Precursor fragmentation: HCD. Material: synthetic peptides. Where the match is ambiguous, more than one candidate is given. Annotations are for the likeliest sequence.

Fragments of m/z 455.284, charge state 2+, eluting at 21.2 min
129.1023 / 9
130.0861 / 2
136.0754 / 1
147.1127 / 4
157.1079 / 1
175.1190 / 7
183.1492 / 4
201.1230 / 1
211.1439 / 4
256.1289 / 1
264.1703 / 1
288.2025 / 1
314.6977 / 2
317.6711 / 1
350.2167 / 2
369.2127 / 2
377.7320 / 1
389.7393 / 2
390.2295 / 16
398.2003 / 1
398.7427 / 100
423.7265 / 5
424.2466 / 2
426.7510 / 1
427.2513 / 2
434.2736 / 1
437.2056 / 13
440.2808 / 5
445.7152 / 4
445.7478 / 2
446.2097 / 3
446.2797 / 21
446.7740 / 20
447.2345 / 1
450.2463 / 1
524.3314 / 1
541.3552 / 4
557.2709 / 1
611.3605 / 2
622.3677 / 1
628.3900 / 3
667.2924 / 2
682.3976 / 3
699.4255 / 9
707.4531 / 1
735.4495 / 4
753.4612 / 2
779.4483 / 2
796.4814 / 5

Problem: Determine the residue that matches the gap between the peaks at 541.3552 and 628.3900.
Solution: Subtraction gives 87.0348, which matches the residue mass of serine (S) (87.0320).

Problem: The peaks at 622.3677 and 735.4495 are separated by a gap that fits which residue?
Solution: Spacing 113.0818 -> leucine or isoleucine (L/I), residue mass 113.0841.

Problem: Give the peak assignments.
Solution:
ion	m/z
y1-H2O	157.1079
y1	175.1190
a2	183.1492
b2	211.1439
internal PAS	256.1289
b3-H2O	264.1703
y2	288.2025
y5^2	314.6977
y6^2	350.2167
b4	369.2127
y7-H2O^2	389.7393
y7-NH3^2	390.2295
y7^2	398.7427
prec-H2O^2	446.2797
prec-NH3^2	446.7740
y4-NH3	524.3314
y4	541.3552
y5-NH3	611.3605
b6	622.3677
y5	628.3900
y6-NH3	682.3976
y6	699.4255
a7	707.4531
b7	735.4495
y7-NH3	779.4483
y7	796.4814

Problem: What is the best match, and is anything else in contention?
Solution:
  IPASPRLR	very high

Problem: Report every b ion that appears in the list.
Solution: b2, b4, b6 and b7.

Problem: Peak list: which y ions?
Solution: y1, y2, y4, y5, y6 and y7.